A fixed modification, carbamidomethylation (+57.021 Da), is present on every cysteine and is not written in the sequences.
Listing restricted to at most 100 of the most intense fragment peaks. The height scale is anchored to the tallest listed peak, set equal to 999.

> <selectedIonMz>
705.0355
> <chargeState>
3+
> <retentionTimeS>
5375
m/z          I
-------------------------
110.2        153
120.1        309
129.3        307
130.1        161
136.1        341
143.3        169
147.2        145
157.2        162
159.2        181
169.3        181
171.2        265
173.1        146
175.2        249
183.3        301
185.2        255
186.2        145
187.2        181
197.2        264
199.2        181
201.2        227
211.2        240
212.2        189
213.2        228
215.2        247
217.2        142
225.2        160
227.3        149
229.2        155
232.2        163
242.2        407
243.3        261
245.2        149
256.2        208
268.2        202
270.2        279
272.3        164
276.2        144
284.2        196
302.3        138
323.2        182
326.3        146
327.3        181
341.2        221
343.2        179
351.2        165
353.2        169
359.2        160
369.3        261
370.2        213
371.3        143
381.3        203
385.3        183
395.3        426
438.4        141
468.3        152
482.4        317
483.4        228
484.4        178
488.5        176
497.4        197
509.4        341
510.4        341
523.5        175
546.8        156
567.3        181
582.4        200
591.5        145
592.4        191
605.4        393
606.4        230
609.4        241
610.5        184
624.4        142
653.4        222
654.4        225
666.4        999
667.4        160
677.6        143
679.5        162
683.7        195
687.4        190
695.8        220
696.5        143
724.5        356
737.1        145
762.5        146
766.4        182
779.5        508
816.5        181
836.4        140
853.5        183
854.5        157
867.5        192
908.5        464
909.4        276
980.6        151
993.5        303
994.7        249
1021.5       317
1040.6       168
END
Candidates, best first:
1. (+26)-LAGLQTNPDGVLELGVDYGR	very likely
Modifications: an acetaldehyde adduct on the N-terminus | Theoretical neutral mass: 2112.0851 Da | Bonds covered: 14 of 19 | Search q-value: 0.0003 | Residues whose order the peaks leave open: L1-A2, T6-G10
Fragment assignments: 175.2 (y1) | 232.2 (y2) | 395.3 (y3) | 510.4 (y4) | 609.4 (y5) | 666.4 (y6) | 779.5 (y7) | 908.5 (y8) | 1021.5 (y9) | 211.2 (b2) | 268.2 (b3) | 381.3 (b4) | 509.4 (b5) | 993.5 (b10) | 497.4 (b10(2+)) | 157.2 (y1-18) | 592.4 (b6-18) | 183.3 (a2) | 696.5 (a7) | 724.5 (b7 or b14(2+)) | 136.1 (immonium Y) | 667.4 (y6 iso1) | 909.4 (y8 iso1)

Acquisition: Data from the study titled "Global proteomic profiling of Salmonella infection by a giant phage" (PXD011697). Material from Salmonella phage SPN3US was analysed. Conditions of this sample: material: cells; medium: M9CA medium with glucose. Proteins were digested with trypsin. MS instrument: Orbitrap Fusion Lumos. Fragments were measured at unit resolution, so match them within 0.5 m/z.